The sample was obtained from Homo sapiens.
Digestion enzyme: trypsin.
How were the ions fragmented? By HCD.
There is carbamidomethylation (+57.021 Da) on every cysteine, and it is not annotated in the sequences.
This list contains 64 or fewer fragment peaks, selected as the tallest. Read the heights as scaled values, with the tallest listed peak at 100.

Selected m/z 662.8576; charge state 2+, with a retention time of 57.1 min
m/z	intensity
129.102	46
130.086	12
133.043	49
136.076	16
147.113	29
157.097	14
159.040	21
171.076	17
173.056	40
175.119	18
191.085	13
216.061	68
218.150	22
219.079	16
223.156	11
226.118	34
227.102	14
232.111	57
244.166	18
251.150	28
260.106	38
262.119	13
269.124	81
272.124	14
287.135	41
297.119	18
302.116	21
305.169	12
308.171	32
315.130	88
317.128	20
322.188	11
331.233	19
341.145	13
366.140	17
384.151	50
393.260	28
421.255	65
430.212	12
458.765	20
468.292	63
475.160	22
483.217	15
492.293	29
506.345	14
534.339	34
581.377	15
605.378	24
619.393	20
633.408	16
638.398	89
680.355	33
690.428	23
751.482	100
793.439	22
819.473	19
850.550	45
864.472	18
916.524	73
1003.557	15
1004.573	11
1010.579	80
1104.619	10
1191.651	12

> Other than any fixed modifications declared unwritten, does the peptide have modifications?
Yes. On the peptide: carbamylation on the N-terminus.

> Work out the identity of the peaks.
147.113 -> y1+; 218.150 -> y2+; 331.233 -> y3+; 468.292 -> y4+; 581.377 -> y5+; 638.398 -> y6+; 751.482 -> y7+; 850.550 -> y8+; 1010.579 -> y9+; 159.040 -> b1+; 216.061 -> b2+; 315.130 -> b3+; 475.160 -> b4+; 129.102 -> y1-H2O+; 130.086 -> y1-NH3+; 297.119 -> b3-H2O+; 287.135 -> a3+; 308.171 -> int. GLH; 317.128 -> int. GVC; 322.188 -> int. HLA; 421.255 -> int. LGLH; 430.212 -> int. CVLG; 133.043 -> Imm-C(cam)

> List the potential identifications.
(+43.01)-DGVCVLGLHLAK - 0.99